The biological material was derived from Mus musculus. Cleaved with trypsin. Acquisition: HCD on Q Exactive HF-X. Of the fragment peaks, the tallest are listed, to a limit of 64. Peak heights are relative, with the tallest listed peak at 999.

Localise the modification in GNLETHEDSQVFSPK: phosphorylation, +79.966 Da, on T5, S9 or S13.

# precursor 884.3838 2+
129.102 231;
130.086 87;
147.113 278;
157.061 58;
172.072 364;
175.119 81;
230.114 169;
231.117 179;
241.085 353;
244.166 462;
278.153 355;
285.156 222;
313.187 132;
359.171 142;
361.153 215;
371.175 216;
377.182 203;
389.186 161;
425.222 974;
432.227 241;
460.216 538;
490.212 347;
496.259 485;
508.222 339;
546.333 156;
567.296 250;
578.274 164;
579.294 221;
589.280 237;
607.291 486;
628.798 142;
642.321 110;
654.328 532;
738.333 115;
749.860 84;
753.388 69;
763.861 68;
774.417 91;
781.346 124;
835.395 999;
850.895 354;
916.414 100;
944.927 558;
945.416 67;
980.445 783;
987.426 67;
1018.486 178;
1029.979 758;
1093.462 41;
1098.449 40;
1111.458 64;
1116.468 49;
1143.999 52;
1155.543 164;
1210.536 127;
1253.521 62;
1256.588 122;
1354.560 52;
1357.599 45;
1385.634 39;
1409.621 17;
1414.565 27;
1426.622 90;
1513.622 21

Putting the modification on S13 matches b10 at 1111.458, b11 at 1210.536 and b12 at 1357.599; putting it on S9 does not. S13 accounts for b7 at 781.346, y8 at 987.426 and b11 at 1210.536, which T5 cannot do. Site = S13; peptide = GNLETHEDSQVFS(+79.97)PK.

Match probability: 0.99
Peak annotations:
ion	m/z
y1-H2O	129.102
y1-NH3	130.086
y1	147.113
b2	172.072
y2	244.166
b3	285.156
y3-H3PO4	313.187
y10-H3PO4++	578.274
y11-H3PO4++	628.798
y13-H3PO4++	749.860
y7-H3PO4	774.417
b7	781.346
prec-H3PO4++	835.395
y8	987.426
y9-H3PO4	1018.486
b10-H2O	1093.462
y9-H2O	1098.449
b10	1111.458
y9	1116.468
y10-H3PO4	1155.543
b11	1210.536
y10	1253.521
y11-H3PO4	1256.588
y11	1354.560
b12	1357.599
y12-H3PO4	1385.634
b13-H3PO4	1426.622